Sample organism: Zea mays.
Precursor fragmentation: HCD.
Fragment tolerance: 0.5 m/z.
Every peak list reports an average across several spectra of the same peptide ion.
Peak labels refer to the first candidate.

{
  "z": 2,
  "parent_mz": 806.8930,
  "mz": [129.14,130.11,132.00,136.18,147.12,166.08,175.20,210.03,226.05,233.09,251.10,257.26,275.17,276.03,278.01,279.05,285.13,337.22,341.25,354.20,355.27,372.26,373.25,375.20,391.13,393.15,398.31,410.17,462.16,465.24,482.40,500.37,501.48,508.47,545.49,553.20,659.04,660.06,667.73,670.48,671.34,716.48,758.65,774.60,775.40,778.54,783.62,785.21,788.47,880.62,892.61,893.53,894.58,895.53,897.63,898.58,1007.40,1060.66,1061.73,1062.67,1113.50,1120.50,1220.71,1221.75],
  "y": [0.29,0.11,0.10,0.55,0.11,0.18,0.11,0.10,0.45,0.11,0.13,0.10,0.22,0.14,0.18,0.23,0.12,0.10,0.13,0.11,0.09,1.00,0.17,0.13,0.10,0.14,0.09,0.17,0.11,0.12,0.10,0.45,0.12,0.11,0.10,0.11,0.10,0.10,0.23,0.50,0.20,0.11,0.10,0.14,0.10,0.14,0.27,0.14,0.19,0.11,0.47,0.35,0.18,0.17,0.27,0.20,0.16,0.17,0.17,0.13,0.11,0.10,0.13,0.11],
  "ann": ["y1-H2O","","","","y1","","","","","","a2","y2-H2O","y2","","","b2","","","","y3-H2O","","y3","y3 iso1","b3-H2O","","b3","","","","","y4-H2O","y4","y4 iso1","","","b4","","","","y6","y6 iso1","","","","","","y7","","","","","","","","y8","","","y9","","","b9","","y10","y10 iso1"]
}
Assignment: YDNC(cam)YNLGIKPQK (near certain)
Modifications: carbamidomethylation on C4
Chemical formula: C71H109N19O22S
Calculated monoisotopic mass: 1611.7715 Da
Intensity explained: 44%
Order taken from the database: Y1-D2, G8-I9